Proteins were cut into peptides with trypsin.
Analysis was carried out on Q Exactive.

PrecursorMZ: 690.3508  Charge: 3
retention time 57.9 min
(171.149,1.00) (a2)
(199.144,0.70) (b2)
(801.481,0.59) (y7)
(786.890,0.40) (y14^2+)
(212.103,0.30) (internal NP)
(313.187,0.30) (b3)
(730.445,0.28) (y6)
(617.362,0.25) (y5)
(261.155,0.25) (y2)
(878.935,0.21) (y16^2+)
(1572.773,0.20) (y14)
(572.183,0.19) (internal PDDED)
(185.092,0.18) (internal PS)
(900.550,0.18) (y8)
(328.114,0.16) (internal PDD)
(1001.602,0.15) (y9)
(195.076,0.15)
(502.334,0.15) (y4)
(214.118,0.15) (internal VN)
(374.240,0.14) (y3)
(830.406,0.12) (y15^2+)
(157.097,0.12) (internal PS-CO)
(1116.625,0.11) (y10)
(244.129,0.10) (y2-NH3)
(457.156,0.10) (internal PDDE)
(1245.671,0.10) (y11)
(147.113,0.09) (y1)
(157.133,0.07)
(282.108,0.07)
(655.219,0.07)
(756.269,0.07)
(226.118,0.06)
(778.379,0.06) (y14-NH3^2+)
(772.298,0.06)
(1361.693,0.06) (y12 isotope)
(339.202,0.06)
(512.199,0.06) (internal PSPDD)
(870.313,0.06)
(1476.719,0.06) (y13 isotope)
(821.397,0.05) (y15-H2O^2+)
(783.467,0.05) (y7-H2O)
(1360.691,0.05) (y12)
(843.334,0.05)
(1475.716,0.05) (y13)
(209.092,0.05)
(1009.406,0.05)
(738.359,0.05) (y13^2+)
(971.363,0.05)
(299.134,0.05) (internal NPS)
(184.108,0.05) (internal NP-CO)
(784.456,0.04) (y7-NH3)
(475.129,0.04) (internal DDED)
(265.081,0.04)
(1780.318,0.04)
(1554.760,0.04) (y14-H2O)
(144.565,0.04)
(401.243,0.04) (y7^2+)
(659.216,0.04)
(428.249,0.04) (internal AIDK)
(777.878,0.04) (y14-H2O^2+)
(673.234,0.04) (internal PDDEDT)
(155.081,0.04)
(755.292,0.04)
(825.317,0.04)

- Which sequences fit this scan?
  VVNPSPDDEDTVAIDKLNK
Certainty: very strong
Competing matches: none in contention

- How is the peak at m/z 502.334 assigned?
  At m/z 502.334 the ion is y4, which denotes the last 4 residues (KLNK), charge 1+.

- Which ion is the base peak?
  The peak at m/z 171.149 is assigned to a2, which represents the first 2 residues (VV), charge 1+, minus CO.

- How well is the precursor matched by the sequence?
  The calculated value is m/z 690.3514, and the resulting error is -0.9 ppm.